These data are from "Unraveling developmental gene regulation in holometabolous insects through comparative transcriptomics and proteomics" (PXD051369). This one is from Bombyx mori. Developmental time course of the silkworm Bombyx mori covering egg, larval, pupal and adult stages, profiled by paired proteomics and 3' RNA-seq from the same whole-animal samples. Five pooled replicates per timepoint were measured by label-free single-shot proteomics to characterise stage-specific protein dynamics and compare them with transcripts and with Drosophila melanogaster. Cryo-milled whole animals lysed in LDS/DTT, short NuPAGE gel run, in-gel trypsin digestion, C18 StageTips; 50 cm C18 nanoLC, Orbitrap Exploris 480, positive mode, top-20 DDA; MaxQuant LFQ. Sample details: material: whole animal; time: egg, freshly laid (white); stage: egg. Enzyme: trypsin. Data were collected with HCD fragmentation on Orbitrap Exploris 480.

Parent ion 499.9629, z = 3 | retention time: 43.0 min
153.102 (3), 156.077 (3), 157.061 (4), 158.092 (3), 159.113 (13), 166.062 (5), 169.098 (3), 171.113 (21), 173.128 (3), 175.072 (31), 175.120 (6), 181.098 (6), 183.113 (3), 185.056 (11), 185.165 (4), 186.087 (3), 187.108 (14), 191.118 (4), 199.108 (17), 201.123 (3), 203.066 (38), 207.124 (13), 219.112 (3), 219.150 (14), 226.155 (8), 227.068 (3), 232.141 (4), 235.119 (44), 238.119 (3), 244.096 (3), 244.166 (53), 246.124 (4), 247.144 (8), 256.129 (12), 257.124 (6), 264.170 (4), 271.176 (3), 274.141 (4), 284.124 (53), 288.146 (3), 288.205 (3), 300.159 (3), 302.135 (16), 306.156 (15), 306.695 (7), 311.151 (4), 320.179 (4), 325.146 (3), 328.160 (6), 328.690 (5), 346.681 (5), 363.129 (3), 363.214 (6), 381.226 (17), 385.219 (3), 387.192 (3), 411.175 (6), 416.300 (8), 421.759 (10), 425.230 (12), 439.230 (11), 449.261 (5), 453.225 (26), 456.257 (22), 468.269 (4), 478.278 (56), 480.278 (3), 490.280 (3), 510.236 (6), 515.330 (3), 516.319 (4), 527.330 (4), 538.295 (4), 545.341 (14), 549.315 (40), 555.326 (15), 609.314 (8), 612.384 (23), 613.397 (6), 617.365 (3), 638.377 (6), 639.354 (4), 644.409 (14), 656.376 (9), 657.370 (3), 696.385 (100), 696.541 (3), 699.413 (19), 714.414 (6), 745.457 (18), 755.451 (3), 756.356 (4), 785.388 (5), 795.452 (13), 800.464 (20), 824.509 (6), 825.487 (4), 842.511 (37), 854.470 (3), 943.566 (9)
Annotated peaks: 416.30 [y3]; 545.34 [y4]; 644.41 [y5]; 745.46 [y6]; 842.51 [y7]; 421.76 [y7 2+]; 943.57 [y8]; 271.18 [b3]; 385.22 [b4]; 456.26 [b5]; 555.33 [b6]; 656.38 [b7]; 328.69 [b7 2+]; 854.47 [b9]; 527.33 [y4-H2O]; 264.17 [y4-H2O 2+]; 825.49 [y7-NH3]; 183.11 [b2-NH3]; 439.23 [b5-NH3]; 538.30 [b6-NH3]; 320.18 [b7-NH3 2+]; 468.27 [b10-H2O 2+]
Potential peptides:
1. KAANAVTPTVELRK: confident
Modifications: none | Elemental formula: C65H116N20O20 | Monoisotopic mass: 1496.8675 Da | Precursor error: -0.4 ppm | Explained intensity: 18% | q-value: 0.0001 | Observed mass: 1496.867 Da | Stretches of unproven order: K1-A3, L12-K14
Likely co-fragmented peptide: DSVFAPHPK [z=2] - 203.07 [b2]; 244.17 [y2]; 302.14 [b3]; 381.23 [y3]; 478.28 [y4]; 549.32 [y5]; 696.39 [y6]; 795.45 [y7]